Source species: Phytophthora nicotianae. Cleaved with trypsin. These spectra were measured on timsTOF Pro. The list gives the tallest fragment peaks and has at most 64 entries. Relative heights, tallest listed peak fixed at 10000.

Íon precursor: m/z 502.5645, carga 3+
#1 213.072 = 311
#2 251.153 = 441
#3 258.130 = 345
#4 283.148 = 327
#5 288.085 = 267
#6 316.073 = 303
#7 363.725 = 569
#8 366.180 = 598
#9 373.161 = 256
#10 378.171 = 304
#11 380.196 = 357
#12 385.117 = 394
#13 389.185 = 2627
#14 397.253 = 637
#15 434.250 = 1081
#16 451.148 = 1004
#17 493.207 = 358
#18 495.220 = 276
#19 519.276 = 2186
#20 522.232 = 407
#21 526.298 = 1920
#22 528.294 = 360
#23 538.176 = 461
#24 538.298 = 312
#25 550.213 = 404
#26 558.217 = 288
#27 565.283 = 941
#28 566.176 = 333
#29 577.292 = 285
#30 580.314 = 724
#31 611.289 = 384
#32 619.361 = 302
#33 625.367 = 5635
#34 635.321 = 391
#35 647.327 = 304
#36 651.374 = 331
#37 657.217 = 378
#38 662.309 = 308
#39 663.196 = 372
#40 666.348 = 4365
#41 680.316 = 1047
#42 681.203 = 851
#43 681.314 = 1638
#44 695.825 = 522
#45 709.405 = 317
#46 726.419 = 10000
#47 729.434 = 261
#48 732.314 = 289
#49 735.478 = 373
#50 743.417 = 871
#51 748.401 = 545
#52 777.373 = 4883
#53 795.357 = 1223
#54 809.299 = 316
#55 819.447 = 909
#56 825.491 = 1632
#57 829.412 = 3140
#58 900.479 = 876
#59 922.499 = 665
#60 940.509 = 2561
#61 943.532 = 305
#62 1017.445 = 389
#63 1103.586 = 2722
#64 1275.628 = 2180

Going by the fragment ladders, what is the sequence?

With a charge of 3+, the precursor at m/z 502.5645 amounts to 1504.672 Da as a neutral molecule.

y ions, from the C-terminus, starting at water plus a proton (19.018):
y(n) 397.253: +378.235 = a gap, not read here
y(n) 526.298: +129.045 = E
y(n) 625.367: +99.069 = V
y(n) 726.419: +101.052 = T
y(n) 825.491: +99.072 = V
y(n) 940.509: +115.018 = D
y(n) 1103.586: +163.077 = Y
y(n) 1275.628: +172.042 = possibly D + G (order not shown)
The gap from the last y ion to the whole peptide (MH+) is 230.05, which corresponds to tentatively D + D

Series: b; read from: N-terminus; start: a proton (1.007):
b(n) 288.085: +287.078 = a gap, not read here
b(n) 566.176: +278.091 = possibly D + Y, or F + M, or M + M(+15.99) (order not shown)
b(n) 681.203: +115.027 = D

Given the precursor mass, the b ion at 288.085 and the y ion at 1275.628 break bonds that are 57.03 apart: G
Given the precursor mass, the b ion at 288.085 and the y ion at 1103.586 break bonds that are 115.02 apart: D

Partial sequence: <gap 230.05>GDYDVTVE<gap 378.235>.

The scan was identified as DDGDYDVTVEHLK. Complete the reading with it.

230.05 Da is DD, whose residues add up to 230.054.
378.235 Da is HLK, whose residues add up to 378.238.
Its calculated mass is 1504.668 Da, and the precursor gives 1504.672.

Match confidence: 0.99
Labelled peaks: 726.419 -> y6, 625.367 -> y5, 1103.586 -> y9, 940.509 -> y8, 1275.628 -> y11, 526.298 -> y4, 825.491 -> y7, 451.148 -> DGDY internal, 681.203 -> b6, 922.499 -> y8-H2O, 397.253 -> y3, 366.180 -> VEH internal, 695.825 -> y12^2, 251.153 -> HL internal, 663.196 -> b6-H2O, 380.196 -> EHL internal, 566.176 -> b5, 378.171 -> YDV internal, 288.085 -> b3